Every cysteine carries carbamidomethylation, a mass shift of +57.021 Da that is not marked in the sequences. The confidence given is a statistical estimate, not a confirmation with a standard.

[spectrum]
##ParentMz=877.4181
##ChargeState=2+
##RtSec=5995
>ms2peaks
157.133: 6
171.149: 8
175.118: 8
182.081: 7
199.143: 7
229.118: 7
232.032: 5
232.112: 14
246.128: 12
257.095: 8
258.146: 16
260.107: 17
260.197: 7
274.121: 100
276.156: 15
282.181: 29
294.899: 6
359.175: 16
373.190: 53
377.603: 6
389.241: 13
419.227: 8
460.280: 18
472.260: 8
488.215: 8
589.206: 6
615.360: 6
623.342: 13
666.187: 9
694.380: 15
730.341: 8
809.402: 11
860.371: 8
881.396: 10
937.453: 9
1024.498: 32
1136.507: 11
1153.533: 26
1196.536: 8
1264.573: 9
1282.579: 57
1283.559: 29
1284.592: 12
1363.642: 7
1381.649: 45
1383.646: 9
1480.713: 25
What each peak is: {"276.156": "y2 +EK", "389.241": "y3 +I", "460.280": "y4 +A", "623.342": "y5 +Y", "694.380": "y6 +A", "809.402": "y7 +D", "937.453": "y8 +Q", "1024.498": "y9 +S", "1153.533": "y10 +E", "1282.579": "y11 +E", "1381.649": "y12 +V", "1480.713": "y13 +V", "274.121": "b2 +IC", "373.190": "b3 +V", "472.260": "b4 +V", "730.341": "b6 +EE", "258.146": "y2-H2O", "1136.507": "y10-NH3", "1264.573": "y11-H2O", "1363.642": "y12-H2O", "246.128": "a2", "171.149": "int VV-CO", "199.143": "int VV", "229.118": "int VE", "232.112": "int CV-CO", "260.107": "int CV", "359.175": "int CVV", "419.227": "int AYAI", "488.215": "int CVVE"}
ID: ICVVEESQDAYAIEK
Confidence: very high
Modified residues: only the fixed ones
Calculated monoisotopic mass: 1752.8240 Da
Explained intensity: 77%
Cleavages seen: 12 of 14
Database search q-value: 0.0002
Protein: Recombination protein RecR (recR, O67455)
Position in protein: 95-109
Neutral mass: 1752.822 Da
Residues whose order the peaks leave open: I1-C2, E14-K15

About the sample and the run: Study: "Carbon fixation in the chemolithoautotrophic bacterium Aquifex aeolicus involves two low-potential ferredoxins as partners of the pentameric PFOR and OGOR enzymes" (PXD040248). The biological source of the sample is Aquifex aeolicus. Experimental condition: strain: VF5; material: cells; medium: SME mineral medium with thiosulfate under H2/CO2; time: late exponential phase; extract: total protein extract (5% SDS), S-Trap digestion. Protein cleavage by trypsin. Fragmentation was carried out by HCD, with Q Exactive as the instrument.